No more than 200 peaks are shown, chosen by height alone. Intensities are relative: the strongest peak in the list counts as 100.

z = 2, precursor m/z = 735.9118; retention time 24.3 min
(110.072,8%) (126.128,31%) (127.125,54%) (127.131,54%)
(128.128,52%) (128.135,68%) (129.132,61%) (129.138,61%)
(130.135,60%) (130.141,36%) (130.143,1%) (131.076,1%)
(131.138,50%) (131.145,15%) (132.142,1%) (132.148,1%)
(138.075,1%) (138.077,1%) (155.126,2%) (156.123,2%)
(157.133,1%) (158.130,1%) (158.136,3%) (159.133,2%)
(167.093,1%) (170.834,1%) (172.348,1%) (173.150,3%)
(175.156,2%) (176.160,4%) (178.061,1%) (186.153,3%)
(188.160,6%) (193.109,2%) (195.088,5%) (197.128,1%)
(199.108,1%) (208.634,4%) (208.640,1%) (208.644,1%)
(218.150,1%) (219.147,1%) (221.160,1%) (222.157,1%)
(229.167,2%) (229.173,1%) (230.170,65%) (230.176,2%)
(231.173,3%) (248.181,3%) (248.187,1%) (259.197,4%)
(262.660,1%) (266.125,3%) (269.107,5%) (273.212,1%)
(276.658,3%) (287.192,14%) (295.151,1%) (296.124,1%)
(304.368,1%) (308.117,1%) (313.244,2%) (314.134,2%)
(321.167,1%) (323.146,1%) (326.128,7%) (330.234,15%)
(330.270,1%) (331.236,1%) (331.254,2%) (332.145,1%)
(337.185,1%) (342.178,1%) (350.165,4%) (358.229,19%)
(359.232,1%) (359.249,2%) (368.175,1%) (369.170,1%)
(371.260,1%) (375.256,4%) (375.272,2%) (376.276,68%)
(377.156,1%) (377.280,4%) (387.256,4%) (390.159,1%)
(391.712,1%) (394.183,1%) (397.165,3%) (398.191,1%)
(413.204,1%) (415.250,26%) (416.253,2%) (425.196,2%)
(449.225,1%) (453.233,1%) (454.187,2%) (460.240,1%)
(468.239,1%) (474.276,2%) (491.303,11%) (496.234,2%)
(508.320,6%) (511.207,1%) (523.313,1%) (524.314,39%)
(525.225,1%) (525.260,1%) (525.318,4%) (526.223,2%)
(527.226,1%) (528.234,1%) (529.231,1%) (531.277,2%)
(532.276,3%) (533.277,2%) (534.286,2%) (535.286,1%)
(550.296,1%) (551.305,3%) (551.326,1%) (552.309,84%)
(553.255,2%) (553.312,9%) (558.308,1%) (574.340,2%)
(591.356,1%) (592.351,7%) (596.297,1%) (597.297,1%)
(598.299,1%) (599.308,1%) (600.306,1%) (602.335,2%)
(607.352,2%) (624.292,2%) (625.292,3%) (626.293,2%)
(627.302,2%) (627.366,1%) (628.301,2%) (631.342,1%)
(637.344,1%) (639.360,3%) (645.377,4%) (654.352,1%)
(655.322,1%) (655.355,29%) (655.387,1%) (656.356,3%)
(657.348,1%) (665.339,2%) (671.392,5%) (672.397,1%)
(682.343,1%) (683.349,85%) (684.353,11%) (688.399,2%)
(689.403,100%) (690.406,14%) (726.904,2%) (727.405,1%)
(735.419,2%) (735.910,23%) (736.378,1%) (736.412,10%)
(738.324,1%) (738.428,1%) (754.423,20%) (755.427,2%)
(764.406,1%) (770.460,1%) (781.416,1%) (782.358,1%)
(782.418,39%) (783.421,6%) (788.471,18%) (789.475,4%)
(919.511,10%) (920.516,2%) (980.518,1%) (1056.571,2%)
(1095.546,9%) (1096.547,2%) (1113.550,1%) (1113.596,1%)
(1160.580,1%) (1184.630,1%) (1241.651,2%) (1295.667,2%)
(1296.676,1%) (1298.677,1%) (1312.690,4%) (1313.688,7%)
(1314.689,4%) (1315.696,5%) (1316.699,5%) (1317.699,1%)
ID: (tmt)-GAGHMVPTDK(tmt) (prob. 0.99)
Theoretical neutral mass: 1469.8066 Da
Error: +1.6 ppm
Intensity explained: 87%
Bond coverage: 9 of 9
Source protein: Lysosomal protective protein (CTSA, P10619)
Protein positions: 454-463
Organism: Homo sapiens
Neutral mass: 1469.809 Da
Order not fixed by the main ion series: none
Fragment annotation: imm(H) = 110.072; reporter = 126.128; reporter = 127.125; reporter = 127.131; reporter = 128.128; reporter = 128.135; reporter = 129.132; reporter = 129.138; reporter = 130.135; reporter = 130.141; reporter = 130.143; reporter = 131.138; reporter = 131.145; reporter isotope = 132.142; reporter isotope = 132.148; internal GH-CO = 167.093; internal GH = 195.088; internal VP = 197.128; internal PT = 199.108; intact tag = 230.170; intact tag isotope = 231.173; a1 = 259.197; internal AGH = 266.125; internal HM = 269.107; b1 = 287.192; internal PTD-H2O = 296.124; internal PTD = 314.134; internal GHM = 326.128; a2 = 330.234; a2 isotope = 331.236; b5 2+ = 342.178; b2 = 358.229; b2 isotope = 359.232; y1-NH3 = 359.249; internal HMV = 368.175; y1 = 376.276; y1 isotope = 377.280; a3 = 387.256; b6 2+ = 391.712; internal AGHM = 397.165; internal VPTD = 413.204; b3 = 415.250; b3 isotope = 416.253; internal GHMV = 425.196; y2-NH3 = 474.276; y2 = 491.303; a4 = 524.314; a4 isotope = 525.318; b4 = 552.309; b4 isotope = 553.312; y3-H2O = 574.340; y3 = 592.351; a5 = 655.355; a5 isotope = 656.356; b5-H2O = 665.339; y4-H2O = 671.392; y4-H2O isotope = 672.397; b5 = 683.349; b5 isotope = 684.353; y4 = 689.403; y4 isotope = 690.406; prec-H2O 2+ = 726.904; prec-H2O 2+ isotope = 727.405; prec 2+ = 735.910; prec 2+ isotope = 736.412; a6 = 754.423; a6 isotope = 755.427; b6-H2O = 764.406; y5-H2O = 770.460; b6 = 782.418; b6 isotope = 783.421; y5 = 788.471; y5 isotope = 789.475; y6 = 919.511; y6 isotope = 920.516; b8 = 980.518; y7 = 1056.571; b9 = 1095.546; b9 isotope = 1096.547; y8 = 1113.596; y9 = 1184.630

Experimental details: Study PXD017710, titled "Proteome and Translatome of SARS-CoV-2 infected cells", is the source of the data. Species sampled: Homo sapiens. Digestion protease: trypsin. Mass spectrometer: Q Exactive HF. Fragmentation method: HCD.